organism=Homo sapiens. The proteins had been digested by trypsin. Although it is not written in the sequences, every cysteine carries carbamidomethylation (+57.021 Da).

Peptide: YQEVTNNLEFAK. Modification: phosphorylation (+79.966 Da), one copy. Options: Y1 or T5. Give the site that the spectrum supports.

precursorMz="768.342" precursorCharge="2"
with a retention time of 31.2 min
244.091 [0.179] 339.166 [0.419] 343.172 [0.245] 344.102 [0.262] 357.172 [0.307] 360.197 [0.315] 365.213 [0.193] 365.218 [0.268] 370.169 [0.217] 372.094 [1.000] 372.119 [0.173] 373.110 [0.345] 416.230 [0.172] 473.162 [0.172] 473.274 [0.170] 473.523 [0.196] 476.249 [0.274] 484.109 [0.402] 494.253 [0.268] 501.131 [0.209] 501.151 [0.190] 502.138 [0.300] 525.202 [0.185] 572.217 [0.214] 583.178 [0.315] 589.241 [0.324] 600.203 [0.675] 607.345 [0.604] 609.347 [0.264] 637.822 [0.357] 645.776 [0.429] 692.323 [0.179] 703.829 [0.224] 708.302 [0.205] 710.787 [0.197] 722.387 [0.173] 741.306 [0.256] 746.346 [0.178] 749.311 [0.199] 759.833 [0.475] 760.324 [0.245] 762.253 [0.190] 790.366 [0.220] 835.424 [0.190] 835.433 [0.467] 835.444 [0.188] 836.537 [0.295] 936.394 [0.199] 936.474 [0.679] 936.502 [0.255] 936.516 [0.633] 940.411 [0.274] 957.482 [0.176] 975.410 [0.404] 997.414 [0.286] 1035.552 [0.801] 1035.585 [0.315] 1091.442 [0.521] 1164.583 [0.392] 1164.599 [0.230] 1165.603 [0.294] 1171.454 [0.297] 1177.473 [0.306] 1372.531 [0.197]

The site is Y1: Y(+79.97)QEVTNNLEFAK. It is Y1, and not T5, that fits b2 at 372.094, y8 at 936.474 and y9 at 1035.552.

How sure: 0.99
Peak labels: 365.218 y3, 494.253 y4, 607.345 y5, 835.433 y7, 936.474 y8, 1035.552 y9, 1164.583 y10, 372.094 b2, 501.131 b3, 600.203 b4, 1171.454 b9, 476.249 y4-H2O, 637.822 y11-H2O²⁺, 484.109 b3-NH3, 583.178 b4-NH3, 1372.531 b11-NH3, 344.102 a2, 759.833 precursor-NH3²⁺, 339.166 int QEV-H2O, 357.172 int QEV